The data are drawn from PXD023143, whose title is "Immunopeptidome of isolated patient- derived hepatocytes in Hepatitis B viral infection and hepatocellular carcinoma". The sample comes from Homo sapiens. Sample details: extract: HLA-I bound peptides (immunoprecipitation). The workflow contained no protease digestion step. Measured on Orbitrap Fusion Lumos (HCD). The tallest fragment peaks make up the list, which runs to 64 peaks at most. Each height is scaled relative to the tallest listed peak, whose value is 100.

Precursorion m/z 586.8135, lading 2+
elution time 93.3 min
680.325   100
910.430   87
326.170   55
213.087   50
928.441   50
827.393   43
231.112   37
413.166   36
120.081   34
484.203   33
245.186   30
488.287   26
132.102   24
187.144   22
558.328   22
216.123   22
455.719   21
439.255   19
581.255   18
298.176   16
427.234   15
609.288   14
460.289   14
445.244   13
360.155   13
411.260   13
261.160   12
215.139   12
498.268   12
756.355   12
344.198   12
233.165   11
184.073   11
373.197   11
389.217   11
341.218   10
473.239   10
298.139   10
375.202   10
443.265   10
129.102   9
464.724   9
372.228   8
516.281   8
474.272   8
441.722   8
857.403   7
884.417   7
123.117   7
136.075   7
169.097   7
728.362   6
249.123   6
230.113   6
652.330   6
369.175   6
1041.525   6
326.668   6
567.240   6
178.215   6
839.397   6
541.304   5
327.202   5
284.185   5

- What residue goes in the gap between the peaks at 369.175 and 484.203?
  The separation is 115.028, consistent with aspartate (D) at residue mass 115.027.

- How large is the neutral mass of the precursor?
  1171.612 Da, which is the difference m/z − 1.00728 multiplied by 2.

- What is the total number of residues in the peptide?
  Peptide length = 11 residues.

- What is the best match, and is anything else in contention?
  APAEDPVFTIL
Confidence: high, 99%

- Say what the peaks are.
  {"132.102": "y1", "245.186": "y2", "169.097": "b2", "369.175": "b4", "484.203": "b5", "581.255": "b6", "680.325": "b7", "827.393": "b8", "928.441": "b9", "1041.525": "b10", "910.430": "b9-H2O", "652.330": "a7", "298.139": "internal-PAE", "344.198": "internal-PVF", "413.166": "internal-PAED", "445.244": "internal-PVFT", "558.328": "internal-PVFTI", "609.288": "internal-PAEDPV", "120.081": "Imm-F"}

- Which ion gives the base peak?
  Assignment for m/z 680.325: b7, i.e. the first 7 residues (APAEDPV), charge 1+.

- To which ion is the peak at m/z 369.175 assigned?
  m/z 369.175: b4, the first 4 residues (APAE), charge 1+.